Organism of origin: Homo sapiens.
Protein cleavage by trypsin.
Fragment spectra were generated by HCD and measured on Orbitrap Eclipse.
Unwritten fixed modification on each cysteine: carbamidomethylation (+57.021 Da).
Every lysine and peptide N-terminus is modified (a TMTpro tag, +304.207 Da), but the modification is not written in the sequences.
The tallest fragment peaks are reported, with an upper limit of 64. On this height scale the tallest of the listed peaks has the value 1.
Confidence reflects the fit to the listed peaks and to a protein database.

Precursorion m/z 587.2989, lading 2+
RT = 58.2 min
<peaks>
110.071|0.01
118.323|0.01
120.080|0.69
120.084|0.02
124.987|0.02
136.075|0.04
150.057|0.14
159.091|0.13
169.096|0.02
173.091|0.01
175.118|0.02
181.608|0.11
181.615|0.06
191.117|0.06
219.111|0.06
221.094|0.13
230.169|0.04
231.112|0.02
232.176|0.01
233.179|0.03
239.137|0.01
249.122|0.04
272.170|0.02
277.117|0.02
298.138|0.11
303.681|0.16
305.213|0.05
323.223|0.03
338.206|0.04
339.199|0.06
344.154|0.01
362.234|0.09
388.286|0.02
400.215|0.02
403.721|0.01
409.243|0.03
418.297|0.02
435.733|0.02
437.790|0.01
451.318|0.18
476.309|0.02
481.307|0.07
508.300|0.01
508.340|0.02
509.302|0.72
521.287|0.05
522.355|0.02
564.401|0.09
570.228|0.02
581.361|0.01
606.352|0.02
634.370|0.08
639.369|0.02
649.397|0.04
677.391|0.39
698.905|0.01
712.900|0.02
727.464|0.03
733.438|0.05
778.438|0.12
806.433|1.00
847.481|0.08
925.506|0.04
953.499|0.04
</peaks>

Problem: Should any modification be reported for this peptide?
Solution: The answer is no.

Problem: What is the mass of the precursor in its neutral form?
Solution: 1172.583 Da, found by subtracting 1.00728 from the m/z and multiplying the difference by 2.

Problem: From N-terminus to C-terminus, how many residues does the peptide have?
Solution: Residues: 8.

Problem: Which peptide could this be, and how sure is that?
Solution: GFPAEFAM (prob. 0.99)

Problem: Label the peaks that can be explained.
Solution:
mz,ion
120.080,immonium F
150.057,y1
169.096,int(PA)
191.117,int(FA-CO)
219.111,int(FA)
221.094,y2
249.122,int(EF-CO)
277.117,int(EF)
298.138,int(PAE)
305.213,intact tag
362.234,b1
481.307,a2
509.302,b2
606.352,b3
649.397,a4
677.391,b4
778.438,a5
806.433,b5
925.506,a6
953.499,b6

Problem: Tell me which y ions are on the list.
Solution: y1 and y2.